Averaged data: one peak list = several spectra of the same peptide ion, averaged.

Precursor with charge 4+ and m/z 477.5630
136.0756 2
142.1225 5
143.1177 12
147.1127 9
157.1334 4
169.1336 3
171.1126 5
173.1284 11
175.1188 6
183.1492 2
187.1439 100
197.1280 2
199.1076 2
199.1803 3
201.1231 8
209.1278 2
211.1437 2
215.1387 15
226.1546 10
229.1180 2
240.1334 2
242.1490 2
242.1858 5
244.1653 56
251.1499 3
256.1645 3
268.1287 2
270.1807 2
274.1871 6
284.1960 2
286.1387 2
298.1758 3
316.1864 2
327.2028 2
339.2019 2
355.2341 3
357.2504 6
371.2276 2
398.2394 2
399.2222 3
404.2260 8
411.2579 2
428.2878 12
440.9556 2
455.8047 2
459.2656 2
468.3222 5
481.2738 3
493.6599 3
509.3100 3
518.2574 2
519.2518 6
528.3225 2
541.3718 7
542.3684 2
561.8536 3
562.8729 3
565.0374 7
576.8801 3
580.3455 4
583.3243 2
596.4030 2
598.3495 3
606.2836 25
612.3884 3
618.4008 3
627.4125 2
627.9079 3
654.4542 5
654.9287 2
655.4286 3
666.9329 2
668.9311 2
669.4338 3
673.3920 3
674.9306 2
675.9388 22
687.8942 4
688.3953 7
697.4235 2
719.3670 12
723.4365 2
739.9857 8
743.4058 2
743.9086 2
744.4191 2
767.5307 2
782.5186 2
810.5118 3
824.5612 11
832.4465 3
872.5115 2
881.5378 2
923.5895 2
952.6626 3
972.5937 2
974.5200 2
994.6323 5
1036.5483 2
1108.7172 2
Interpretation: TLTLKPTSLKGLLIALPK - secure, 99%
PTMs: none
Matched intensity: 63%
Bonds covered: 13 of 17
From protein: Translocation and assembly module subunit TamB (tamB, P39321)
Residues: 167-184
Peak annotations: {"143.1177": "internal GL-CO", "147.1127": "y1", "171.1126": "internal GL", "173.1284": "internal SL-CO", "183.1492": "internal LP-CO", "187.1439": "a2", "197.1280": "b2-H2O", "199.1076": "internal PT", "201.1231": "internal SL", "211.1437": "internal LP", "215.1387": "b2", "226.1546": "y2-H2O", "242.1858": "internal LK", "244.1653": "y2", "268.1287": "internal PTS-H2O", "270.1807": "b5-H2O 2+", "284.1960": "internal GLL", "286.1387": "internal PTS", "298.1758": "b3-H2O", "316.1864": "b3", "327.2028": "internal KPT", "357.2504": "y3", "399.2222": "internal PTSL", "411.2579": "b4-H2O", "428.2878": "y4", "468.3222": "y9-NH3 2+", "493.6599": "y14 3+", "541.3718": "y5", "542.3684": "y5 13C", "565.0374": "y16 3+", "654.4542": "y6", "666.9329": "y13-H2O 2+", "674.9306": "b13-H2O 2+", "675.9388": "y13 2+", "739.9857": "y14 2+", "767.5307": "y7", "824.5612": "y8", "952.6626": "y9"}

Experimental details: Source organism: Escherichia coli. Method used for fragmentation: HCD.